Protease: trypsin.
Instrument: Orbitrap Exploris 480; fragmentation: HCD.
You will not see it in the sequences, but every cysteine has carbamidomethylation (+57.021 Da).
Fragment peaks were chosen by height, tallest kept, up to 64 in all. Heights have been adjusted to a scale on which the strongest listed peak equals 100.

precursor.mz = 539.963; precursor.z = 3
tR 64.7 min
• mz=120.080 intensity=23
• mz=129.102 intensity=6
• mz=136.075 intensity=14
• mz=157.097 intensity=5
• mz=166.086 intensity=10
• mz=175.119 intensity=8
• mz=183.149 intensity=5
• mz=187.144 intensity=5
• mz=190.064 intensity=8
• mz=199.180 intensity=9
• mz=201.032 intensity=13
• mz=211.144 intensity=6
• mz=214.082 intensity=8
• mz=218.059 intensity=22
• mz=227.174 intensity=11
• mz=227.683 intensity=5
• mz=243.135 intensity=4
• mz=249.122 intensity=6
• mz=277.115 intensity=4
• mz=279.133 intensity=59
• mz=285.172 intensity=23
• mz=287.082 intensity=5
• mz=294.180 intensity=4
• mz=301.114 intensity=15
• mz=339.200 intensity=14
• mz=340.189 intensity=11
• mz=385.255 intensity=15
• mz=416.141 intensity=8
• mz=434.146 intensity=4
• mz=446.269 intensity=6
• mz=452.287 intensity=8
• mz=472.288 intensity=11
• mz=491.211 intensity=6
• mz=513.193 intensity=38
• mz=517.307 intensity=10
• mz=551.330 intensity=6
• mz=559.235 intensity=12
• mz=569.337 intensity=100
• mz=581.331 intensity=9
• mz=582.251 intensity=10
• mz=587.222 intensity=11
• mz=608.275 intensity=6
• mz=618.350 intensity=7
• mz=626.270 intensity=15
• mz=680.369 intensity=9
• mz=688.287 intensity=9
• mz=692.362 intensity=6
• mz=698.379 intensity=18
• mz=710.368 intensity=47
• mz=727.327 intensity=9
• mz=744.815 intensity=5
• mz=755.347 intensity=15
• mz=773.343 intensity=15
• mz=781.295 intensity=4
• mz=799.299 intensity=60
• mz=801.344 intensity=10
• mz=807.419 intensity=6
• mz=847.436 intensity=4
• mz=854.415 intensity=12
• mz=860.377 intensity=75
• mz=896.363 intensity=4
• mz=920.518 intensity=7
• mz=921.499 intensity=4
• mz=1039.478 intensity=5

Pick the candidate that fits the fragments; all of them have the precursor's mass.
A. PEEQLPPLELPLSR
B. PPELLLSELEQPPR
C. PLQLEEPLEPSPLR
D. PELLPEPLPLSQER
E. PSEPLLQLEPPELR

(C)
b and y ions matched in the spectrum: 2 for A, 1 for B, 13 for C, 2 for D and 1 for E.

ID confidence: 99%
Marked peaks:
569.337 y5
710.368 b6
285.172 y5^2
698.379 y6
385.255 y3
339.200 b3
340.189 int EPL
472.288 y4
581.331 b5
680.369 y6-H2O
175.119 y1
452.287 b4
920.518 b8
807.419 b7
551.330 y5-H2O
211.144 b2
692.362 b6-H2O
183.149 a2